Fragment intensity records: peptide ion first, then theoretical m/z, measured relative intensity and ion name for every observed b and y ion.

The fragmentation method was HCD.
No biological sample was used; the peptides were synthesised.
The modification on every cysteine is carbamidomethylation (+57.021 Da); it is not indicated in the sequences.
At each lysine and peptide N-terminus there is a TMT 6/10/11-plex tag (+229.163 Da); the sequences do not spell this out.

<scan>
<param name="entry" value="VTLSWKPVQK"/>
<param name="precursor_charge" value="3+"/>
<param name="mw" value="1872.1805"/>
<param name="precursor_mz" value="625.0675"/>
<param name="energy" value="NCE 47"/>
<m_z>700.456 329.239 430.286 376.276 630.402 504.334 543.370 603.403 587.373 816.482 529.360 665.916 622.400 749.463 772.982 1057.713 302.205 685.434</m_z>
<ab>100 79 70 57 53 50 37 21 16 11 4 3 2 2 2 2 1 1</ab>
<assignment>"y4" "b1" "b2" "y1" "b4" "y2" "b3" "y3" "b6^2" "b5" "y5^2" "y7^2" "y6^2" "b9^2" "y9^2" "y5" "y3^2" "b8^2"</assignment>
</scan>

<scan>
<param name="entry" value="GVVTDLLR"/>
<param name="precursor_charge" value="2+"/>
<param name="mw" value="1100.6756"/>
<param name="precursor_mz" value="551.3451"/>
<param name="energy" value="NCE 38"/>
<m_z>175.119 401.287 701.403 815.499 386.260 485.328 287.192 814.487 288.203 586.376 716.430 516.314 617.362</m_z>
<ab>100 74 72 34 28 20 15 15 9 6 4 2 2</ab>
<assignment>"y1" "y3" "b5" "y7" "b2" "b3" "b1" "b6" "y2" "b4" "y6" "y4" "y5"</assignment>
</scan>

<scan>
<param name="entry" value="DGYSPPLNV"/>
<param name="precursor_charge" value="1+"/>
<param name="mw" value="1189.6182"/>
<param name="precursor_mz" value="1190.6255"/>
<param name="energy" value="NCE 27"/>
<m_z>539.319 652.314 565.282 1073.547 959.504 345.197 626.351 749.367 402.219 442.266 846.436</m_z>
<ab>100 64 24 20 17 12 7 6 4 4 3</ab>
<assignment>"y5" "b4" "b3" "b8" "b7" "b1" "y6" "b5" "b2" "y4" "y8"</assignment>
</scan>

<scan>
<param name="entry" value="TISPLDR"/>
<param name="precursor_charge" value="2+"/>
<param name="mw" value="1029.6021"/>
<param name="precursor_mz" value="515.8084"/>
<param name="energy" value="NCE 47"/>
<m_z>175.119 531.334 331.218 444.302 500.283 587.315 290.146 700.399 403.230 741.471</m_z>
<ab>100 42 31 23 10 6 5 4 1 1</ab>
<assignment>"y1" "b3" "b1" "b2" "y4" "y5" "y2" "y6" "y3" "b5"</assignment>
</scan>

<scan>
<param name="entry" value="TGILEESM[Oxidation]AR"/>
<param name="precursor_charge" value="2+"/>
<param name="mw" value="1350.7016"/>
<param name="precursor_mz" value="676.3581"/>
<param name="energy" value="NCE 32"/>
<m_z>743.450 872.493 501.323 175.119 614.407 331.218 959.525 388.239 480.223 246.156 1021.498 851.393 1106.560 609.266 1177.597 738.309 964.477 393.191 426.200</m_z>
<ab>100 92 83 69 64 61 53 36 33 26 23 22 17 16 15 12 5 2 2</ab>
<assignment>"b5" "b6" "b3" "y1" "b4" "b1" "b7" "b2" "y4" "y2" "y9" "y7" "b8" "y5" "b9" "y6" "y8" "y3" "y7^2"</assignment>
</scan>

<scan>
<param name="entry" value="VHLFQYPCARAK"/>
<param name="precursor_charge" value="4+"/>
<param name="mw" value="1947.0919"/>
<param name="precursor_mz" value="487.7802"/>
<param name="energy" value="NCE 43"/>
<m_z>466.298 329.239 376.276 233.652 547.803 579.382 447.313 611.832 290.194 685.366 417.745 931.534 337.729 726.450 427.758 363.729 311.183 509.290 854.509</m_z>
<ab>100 67 31 18 17 16 12 11 8 8 5 5 4 4 3 2 1 1 1</ab>
<assignment>"b2" "b1" "y1" "b2^2" "y7^2" "b3" "y2" "y8^2" "b3^2" "y9^2" "y5^2" "y6" "y4^2" "b4" "b5^2" "b4^2" "y6^3" "b6^2" "b5"</assignment>
</scan>

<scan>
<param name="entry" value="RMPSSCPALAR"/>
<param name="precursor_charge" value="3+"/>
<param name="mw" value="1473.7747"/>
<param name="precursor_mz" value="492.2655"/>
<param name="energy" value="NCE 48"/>
<m_z>175.119 527.330 193.639 474.733 430.277 359.240 246.156 386.271 394.718 523.260 558.778 264.169 687.361 958.477 351.202 774.393 861.425 307.686 1089.518 215.642 517.312 259.160 788.429 948.459 615.320 701.397</m_z>
<ab>100 60 51 41 34 19 15 14 13 12 9 7 7 7 6 5 5 4 4 3 3 2 2 2 1 1</ab>
<assignment>"y1" "y5" "b1^2" "b6^2" "y4" "y3" "y2" "b1" "b5^2" "b7^2" "b8^2" "y5^2" "y6" "y9" "b4^2" "y7" "y8" "b3^2" "y10" "y4^2" "b2" "b2^2" "b5" "b6" "b9^2" "b4"</assignment>
</scan>

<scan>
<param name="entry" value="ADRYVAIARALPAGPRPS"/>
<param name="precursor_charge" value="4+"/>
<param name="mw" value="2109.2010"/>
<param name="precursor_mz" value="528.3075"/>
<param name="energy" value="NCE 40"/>
<m_z>681.368 416.234 203.103 638.878 552.325 286.671 415.914 584.315 509.798 513.278 565.665 453.256 545.316 341.188 603.359 688.412 533.317 769.944 477.287 301.207 865.489 546.817 456.257 623.367 794.452 827.983 584.675 439.593 509.638 368.203 417.737 459.277 905.504 604.008 799.472 359.204 426.254 572.335 636.709 715.427 106.050</m_z>
<ab>100 66 64 59 48 46 42 40 35 32 28 21 21 20 20 18 16 16 15 13 13 12 11 10 10 10 9 8 8 6 5 4 4 3 3 2 2 2 2 2 1</ab>
<assignment>"y7" "b2" "y2" "y13^2" "b14^3" "b3^2" "b9^3" "y6" "b7^2" "y5" "y16^3" "b6^2" "b8^2" "y7^2" "y12^2" "y14^2" "b13^3" "y15^2" "b11^3" "b1" "y9" "y11^2" "y4" "b9^2" "y8" "b14^2" "b15^3" "b10^3" "b12^3" "b4^2" "b5^2" "y14^3" "b6" "y17^3" "b13^2" "y3" "y13^3" "b3" "b16^3" "b11^2" "y1"</assignment>
</scan>

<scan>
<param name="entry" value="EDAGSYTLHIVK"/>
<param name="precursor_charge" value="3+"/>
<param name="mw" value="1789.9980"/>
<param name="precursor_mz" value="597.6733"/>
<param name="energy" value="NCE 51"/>
<m_z>376.276 474.240 689.330 475.344 602.298 545.277 588.428 359.213 852.394 953.441</m_z>
<ab>100 95 81 78 60 32 27 25 23 8</ab>
<assignment>"y1" "b2" "b5" "y2" "b4" "b3" "y3" "b1" "b6" "b7"</assignment>
</scan>